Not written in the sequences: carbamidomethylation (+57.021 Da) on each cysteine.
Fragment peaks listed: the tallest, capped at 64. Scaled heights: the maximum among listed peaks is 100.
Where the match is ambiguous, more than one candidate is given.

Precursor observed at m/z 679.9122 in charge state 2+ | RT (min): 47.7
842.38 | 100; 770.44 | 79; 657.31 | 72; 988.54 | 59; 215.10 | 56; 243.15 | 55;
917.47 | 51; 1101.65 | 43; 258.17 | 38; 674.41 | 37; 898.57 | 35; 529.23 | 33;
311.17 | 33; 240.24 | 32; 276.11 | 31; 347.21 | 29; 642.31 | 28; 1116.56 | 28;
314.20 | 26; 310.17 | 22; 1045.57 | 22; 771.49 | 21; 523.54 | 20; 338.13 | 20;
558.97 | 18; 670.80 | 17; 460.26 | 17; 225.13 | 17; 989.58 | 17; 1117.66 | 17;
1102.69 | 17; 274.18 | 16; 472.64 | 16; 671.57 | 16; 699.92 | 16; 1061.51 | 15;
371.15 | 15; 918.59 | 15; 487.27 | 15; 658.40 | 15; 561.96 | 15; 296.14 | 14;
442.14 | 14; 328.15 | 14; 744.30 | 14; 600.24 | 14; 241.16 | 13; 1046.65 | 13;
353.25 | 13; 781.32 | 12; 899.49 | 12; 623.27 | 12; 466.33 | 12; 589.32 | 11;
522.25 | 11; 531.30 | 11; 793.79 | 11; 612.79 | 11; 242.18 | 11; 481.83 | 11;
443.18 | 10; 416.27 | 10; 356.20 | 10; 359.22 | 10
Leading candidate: EIAFQIGLALRK 0.60; KEIAFQIGLALR 0.30
Measured neutral mass: 1357.810 Da
Ions assigned, assuming the first: {"215.10": "a2", "225.13": "b2-H2O", "243.15": "b2", "296.14": "b3-H2O", "314.20": "b3", "416.27": "y3", "487.27": "y4", "523.54": "y9 2+", "558.97": "y10 2+", "589.32": "b5", "600.24": "y5", "657.31": "y6", "658.40": "y6 13C", "670.80": "p-H2O 2+", "770.44": "y7", "771.49": "y7 13C", "898.57": "y8", "899.49": "y8 13C", "1045.57": "y9", "1046.65": "y9 13C", "1116.56": "y10", "1117.66": "y10 13C"}

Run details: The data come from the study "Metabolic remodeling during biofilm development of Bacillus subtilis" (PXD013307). The sample originates from Bacillus subtilis subsp. subtilis NCIB 3610 = ATCC 6051 = DSM 10. Recorded for this sample: strain: NCIB 3610; material: pellicle biofilm cells; time: 28 h. Proteolysis was carried out with trypsin. Fragmentation technique: HCD. MS2 resolution: low (0.5 m/z tolerance).